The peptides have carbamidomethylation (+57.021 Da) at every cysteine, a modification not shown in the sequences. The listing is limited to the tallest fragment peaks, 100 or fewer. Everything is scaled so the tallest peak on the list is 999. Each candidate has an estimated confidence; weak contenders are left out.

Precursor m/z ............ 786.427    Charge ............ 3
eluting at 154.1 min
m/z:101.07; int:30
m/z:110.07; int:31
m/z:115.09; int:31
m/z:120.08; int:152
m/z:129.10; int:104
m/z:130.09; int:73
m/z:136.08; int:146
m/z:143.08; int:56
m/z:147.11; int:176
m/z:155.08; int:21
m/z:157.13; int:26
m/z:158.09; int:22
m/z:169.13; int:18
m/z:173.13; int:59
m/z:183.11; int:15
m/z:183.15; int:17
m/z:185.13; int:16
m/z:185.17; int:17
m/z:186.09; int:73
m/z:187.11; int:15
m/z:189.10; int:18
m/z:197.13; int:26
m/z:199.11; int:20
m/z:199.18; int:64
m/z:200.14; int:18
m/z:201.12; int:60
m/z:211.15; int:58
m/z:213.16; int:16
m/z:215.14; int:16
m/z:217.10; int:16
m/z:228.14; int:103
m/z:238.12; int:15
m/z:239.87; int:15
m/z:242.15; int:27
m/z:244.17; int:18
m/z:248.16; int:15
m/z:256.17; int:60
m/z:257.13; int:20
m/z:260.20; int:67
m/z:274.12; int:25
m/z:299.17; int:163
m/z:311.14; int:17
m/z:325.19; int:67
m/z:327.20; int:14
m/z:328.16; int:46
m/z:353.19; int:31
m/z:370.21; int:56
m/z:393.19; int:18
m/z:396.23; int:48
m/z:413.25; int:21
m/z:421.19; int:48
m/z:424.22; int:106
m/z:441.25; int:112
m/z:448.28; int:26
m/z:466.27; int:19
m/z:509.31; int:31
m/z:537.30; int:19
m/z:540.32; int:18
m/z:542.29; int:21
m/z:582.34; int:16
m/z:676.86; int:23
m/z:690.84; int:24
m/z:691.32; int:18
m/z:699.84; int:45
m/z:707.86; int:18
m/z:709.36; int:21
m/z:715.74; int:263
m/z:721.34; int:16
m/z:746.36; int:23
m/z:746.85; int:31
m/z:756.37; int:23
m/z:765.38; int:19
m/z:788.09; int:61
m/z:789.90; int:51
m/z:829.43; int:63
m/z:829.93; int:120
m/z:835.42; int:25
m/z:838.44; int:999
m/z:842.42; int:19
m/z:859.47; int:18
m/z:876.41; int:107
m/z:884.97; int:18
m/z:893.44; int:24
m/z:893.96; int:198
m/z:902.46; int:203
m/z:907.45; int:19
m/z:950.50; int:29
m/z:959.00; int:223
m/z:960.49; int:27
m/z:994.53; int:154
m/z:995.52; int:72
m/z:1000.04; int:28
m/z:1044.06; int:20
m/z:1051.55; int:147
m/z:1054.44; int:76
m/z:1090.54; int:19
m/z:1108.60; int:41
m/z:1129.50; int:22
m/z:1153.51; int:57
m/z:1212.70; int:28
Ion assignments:
* 147.11 = y1+
* 260.20 = y2+
* 448.28 = y4+
* 676.86 = y12++
* 789.90 = y14++
* 838.44 = y15++
* 902.46 = y16++
* 959.00 = y17++
* 994.53 = y18++
* 1051.55 = y19++
* 143.08 = b2+
* 256.17 = b3+
* 370.21 = b4+
* 441.25 = b5+
* 129.10 = y1-H2O+
* 130.09 = y1-NH3+
* 829.43 = y15-H2O++
* 829.93 = y15-NH3++
* 893.96 = y16-NH3++
* 950.50 = y17-NH3++
* 353.19 = b4-NH3+
* 424.22 = b5-NH3+
* 537.30 = b6-NH3+
* 859.47 = b9-NH3+
* 115.09 = a2+
* 413.25 = a5+
* 157.13 = int(AL-CO)
* 158.09 = int(NA-CO)
* 173.13 = int(SL-CO)
* 183.11 = int(SL-H2O)
* 185.13 = int(AL)
* 186.09 = int(NA)
* 197.13 = int(TL-H2O)
* 200.14 = int(LN-CO)
* 201.12 = int(SL)
* 215.14 = int(TL)
* 228.14 = int(LN)
* 242.15 = int(LQ)
* 299.17 = int(ALN)
* 101.07 = immonium Q
* 120.08 = immonium F
Best candidate: AALNALQPPEFRNESSLASTLK
Conf.: 99%
Runners-up: none close
Modifications: none | Elemental formula: C103H169N29O34 | Backbone bonds with an ion: 11 of 21 | Protein: Vacuolar ATPase assembly integral membrane protein VMA21 (VMA21, Q3ZAQ7) | Protein positions: 7-28 | Neutral mass: 2356.259 Da | Residues whose order the peaks leave open: P9-E10, F11-A18, S19-T20

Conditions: Sample from Homo sapiens. Proteins were digested with trypsin. Method used for fragmentation: HCD.